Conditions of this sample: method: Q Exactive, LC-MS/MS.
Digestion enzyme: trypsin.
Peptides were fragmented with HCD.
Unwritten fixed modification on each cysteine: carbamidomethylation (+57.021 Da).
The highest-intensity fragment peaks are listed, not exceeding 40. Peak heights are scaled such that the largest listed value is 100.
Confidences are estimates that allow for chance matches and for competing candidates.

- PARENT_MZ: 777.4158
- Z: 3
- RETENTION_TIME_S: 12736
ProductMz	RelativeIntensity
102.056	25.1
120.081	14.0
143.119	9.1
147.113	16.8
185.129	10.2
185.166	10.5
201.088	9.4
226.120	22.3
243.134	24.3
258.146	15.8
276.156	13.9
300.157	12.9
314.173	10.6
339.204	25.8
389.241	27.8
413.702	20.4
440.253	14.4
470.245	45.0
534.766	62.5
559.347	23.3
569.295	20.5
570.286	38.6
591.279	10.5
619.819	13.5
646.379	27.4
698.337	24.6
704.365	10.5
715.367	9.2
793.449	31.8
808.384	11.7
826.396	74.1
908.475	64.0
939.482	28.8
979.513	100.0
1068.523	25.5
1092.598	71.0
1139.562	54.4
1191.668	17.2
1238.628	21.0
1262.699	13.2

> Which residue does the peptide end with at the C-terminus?
Lysine (K).

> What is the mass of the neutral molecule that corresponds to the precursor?
By the relation M = (m/z − 1.00728) × 3, M is 2329.226 Da.

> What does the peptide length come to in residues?
21 residues long.

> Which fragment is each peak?
mz,ion
147.113,y1
276.156,y2
389.241,y3
559.347,y5
646.379,y6
793.449,y7
908.475,y8
979.513,y9
1092.598,y10
1191.668,y11
1262.699,y12
226.120,b2
339.204,b3
440.253,b4
569.295,b5
698.337,b6
826.396,b7
939.482,b8
1068.523,b9
1139.562,b10
1238.628,b11
258.146,y2-18
808.384,b7-18
185.129,int(IA)
201.088,int(EA)
243.134,int(LE)
300.157,int(EAV)
314.173,int(LEA)
102.056,imm. E
120.081,imm. F

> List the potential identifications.
PQITEEQLEAVIADFSGLLEK 0.99

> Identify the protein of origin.
Alpha-fetoprotein (AFP, P02771), residues 561 to 581.

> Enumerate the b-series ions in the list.
b2, b3, b4, b5, b6, b7, b8, b9, b10 and b11.